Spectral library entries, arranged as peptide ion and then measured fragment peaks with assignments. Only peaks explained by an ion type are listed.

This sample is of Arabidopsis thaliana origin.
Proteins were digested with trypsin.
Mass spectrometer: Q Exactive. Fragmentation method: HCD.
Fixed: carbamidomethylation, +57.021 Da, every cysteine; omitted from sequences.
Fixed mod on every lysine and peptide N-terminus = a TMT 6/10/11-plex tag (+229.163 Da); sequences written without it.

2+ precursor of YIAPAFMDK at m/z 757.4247
120.0801|142 [immonium F]; 136.0750|64 [immonium Y]; 230.1689|1000 [cleaved tag]; 316.1642|33 [internal-PAF]; 365.2368|204 [a1]; 376.2747|401 [y1]; 393.2315|511 [b1]; 478.3201|83 [a2]
491.2994|75 [y2]; 506.3158|282 [b2]; 549.3528|38 [a3]; 577.3522|217 [b3]; 622.3404|67 [y3]; 745.4371|48 [b5]; 769.4011|52 [y4]; 840.4472|36 [y5]
892.5042|40 [b6]; 937.5007|150 [y6]; 1008.5280|60 [y7]
Confidence: 99%

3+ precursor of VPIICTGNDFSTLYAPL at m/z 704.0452
120.0824|298 [immonium F]; 133.0448|181 [immonium C(cam)]; 136.0776|220 [immonium Y]; 141.1046|41 [internal-AP-CO]; 169.0992|42 [internal-AP]; 211.1480|24 [y2-H2O]; 229.1579|1000 [y2]; 230.1691|79 [cleaved tag]
235.1107|41 [internal-FS]; 262.0912|26 [internal-CT]; 300.1968|81 [y3]; 301.2482|112 [a1]; 329.2430|406 [b1]; 426.2988|65 [b2]; 511.3907|102 [a3]; 539.3832|607 [b3]
624.4755|49 [a4]; 652.4687|576 [b4]; 784.5165|31 [a5]; 812.5018|174 [b5]; 913.5569|83 [b6]; 1517.7616|27 [b12-NH3]
Confidence: 90%

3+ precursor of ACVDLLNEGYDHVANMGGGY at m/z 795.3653
110.0708|889 [immonium H]; 133.0422|95 [immonium C(cam)]; 136.0750|976 [immonium Y]; 172.0715|89 [internal-GGG]; 182.0804|728 [y1]; 230.1687|982 [cleaved tag]; 239.1001|401 [y2]; 244.0953|77 [internal-NE]
246.0890|82 [internal-NM]; 461.2340|180 [b2]; 560.3068|95 [b3]; 675.3281|1000 [b4]; 788.4122|587 [b5]; 800.3776|113 [b12-NH3++]; 808.8802|264 [b12++]; 858.4158|124 [b13++]
901.4963|254 [b6]; 1015.5412|188 [b7]; 1479.6901|221 [b11]
Confidence: 99%